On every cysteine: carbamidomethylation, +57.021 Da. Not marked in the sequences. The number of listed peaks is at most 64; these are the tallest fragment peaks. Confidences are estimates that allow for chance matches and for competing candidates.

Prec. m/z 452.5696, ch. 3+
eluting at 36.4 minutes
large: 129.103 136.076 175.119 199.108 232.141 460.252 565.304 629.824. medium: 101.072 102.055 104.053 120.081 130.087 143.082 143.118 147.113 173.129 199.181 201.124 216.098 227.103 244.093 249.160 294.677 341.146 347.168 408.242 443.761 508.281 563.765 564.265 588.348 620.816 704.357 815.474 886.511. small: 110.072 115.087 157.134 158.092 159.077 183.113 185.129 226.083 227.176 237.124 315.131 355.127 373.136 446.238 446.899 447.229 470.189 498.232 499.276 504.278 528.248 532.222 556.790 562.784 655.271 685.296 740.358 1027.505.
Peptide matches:
  PENEAGGLKLDGR | firm
Mods: none
Theoretical neutral mass: 1354.6841 Da
Explained intensity: 56%
Protein match: RNA-binding protein 28 (RBM28, Q9NW13)
Residues: 398-410
Protein's organism: Homo sapiens
Measured neutral mass: 1354.687 Da
Fragment ions: y2 (232.141); a2 (199.108); y12++ (629.824); y1 (175.119); y11++ (565.304); y4 (460.252); b2 (227.103); y5 (588.348); y12-H2O++ (620.816); y8 (815.474); y9++ (443.761); y9 (886.511); y3 (347.168); Imm-E (102.055); internal EN (244.093); y5++ (294.677); y10++ (508.281); y8++ (408.242); internal EN-CO (216.098); b3 (341.146); b11++ (562.784); internal NEA (315.131); y10-H2O++ (499.276); y1-NH3 (158.092); internal ENE (373.136); b4 (470.189); y11-NH3++ (556.790); internal ENE-H2O (355.127); b7 (655.271); internal EN-H2O (226.083)

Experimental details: Sample: Homo sapiens. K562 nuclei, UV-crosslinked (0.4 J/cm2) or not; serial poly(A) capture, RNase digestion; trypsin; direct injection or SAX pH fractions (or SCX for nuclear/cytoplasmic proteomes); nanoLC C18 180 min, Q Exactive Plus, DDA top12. Conditions of this sample: strain: K562; material: nuclear fraction; extract: total protein; method: nanoLC-MS/MS Q Exactive Plus, data-dependent. Fragmentation = HCD.